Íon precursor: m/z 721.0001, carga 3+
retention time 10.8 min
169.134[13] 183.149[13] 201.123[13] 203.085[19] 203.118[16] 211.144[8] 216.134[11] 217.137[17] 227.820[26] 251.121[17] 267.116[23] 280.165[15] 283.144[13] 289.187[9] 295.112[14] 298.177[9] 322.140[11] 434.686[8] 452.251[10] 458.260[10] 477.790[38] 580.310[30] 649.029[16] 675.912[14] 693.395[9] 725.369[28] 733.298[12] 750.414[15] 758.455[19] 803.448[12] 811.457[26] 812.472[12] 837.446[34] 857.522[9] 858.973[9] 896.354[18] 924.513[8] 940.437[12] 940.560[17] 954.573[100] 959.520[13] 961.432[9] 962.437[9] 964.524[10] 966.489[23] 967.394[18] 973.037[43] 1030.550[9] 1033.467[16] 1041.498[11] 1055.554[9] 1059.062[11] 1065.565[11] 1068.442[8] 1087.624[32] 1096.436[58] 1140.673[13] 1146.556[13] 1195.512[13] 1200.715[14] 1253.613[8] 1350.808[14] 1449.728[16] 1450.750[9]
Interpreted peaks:
289.187,y3+
452.251,y4+
580.310,y6+
693.395,y7+
750.414,y8+
837.446,y9+
966.489,y10+
1065.565,y11+
733.298,b6+
896.354,b7+
967.394,b8+
1096.436,b9+
1195.512,b10+
201.123,y2-NH3+
1068.442,a9+
Call: DTDRMNYAEVESGIGAYAAK
Probability correct: 0.99
Close rivals: none
PTMs: none
Chemical formula: C91H141N25O34S
Calculated monoisotopic mass: 2159.9793 Da
Error: -0.4 ppm
Share of listed intensity explained: 25%
Bond coverage: 11 of 19
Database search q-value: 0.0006
Precursor neutral mass: 2159.978 Da
Residues the ladder does not order: D1-N6, G15-A16, A18-K20
Likely co-fragmented peptide: ISKEFYGDPNQYNKIFEANRPLLK (4+), giving b4+ 458.260, b8+ 940.437, y8+ 940.560, y9+ 1087.624, y10+ 1200.715

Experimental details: Digestion protease: trypsin. Source instrument: Orbitrap Exploris 240.